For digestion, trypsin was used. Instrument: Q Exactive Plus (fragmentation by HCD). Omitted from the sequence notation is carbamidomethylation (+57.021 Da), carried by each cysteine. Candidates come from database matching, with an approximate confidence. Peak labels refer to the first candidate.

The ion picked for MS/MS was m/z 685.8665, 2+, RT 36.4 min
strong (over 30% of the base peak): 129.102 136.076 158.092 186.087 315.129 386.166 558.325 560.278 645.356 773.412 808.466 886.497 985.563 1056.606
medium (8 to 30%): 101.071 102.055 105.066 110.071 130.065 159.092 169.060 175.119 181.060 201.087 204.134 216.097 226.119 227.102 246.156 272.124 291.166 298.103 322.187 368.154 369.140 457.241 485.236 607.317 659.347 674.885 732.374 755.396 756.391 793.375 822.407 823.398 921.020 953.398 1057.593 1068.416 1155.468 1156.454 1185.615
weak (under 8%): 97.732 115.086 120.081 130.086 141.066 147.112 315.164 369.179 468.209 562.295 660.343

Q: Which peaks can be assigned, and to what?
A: 147.112 = y1 +K | 204.134 = y2 +G | 291.166 = y3 +S | 558.325 = y6 +PGL | 645.356 = y7 +S | 773.412 = y8 +Q | 886.497 = y9 +L | 985.563 = y10 +V | 1056.606 = y11 +A | 186.087 = b2 +NA | 315.129 = b3 +E | 386.166 = b4 +A | 485.236 = b5 +V | 129.102 = y1-H2O | 130.086 = y1-NH3 | 756.391 = y8-NH3 | 169.060 = b2-NH3 | 298.103 = b3-NH3 | 368.154 = b4-H2O | 369.140 = b4-NH3 | 468.209 = b5-NH3 | 158.092 = a2 | 457.241 = a5 | 201.087 = internal AE | 216.097 = internal QS | 272.124 = internal AEA | 315.164 = internal GLSG | 101.071 = immonium Q | 102.055 = immonium E

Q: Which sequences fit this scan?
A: {"NAEAVLQSPGLSGK": "secure, 99%"}

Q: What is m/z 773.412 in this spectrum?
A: The peak at m/z 773.412 is the ion y8, which here means the last 8 residues (QSPGLSGK), charge 1+.

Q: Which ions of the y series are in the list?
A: y1, y2, y3, y6, y7, y8, y9, y10 and y11.

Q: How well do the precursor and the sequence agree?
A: Theory gives m/z 685.8673; the error is then -1.2 ppm.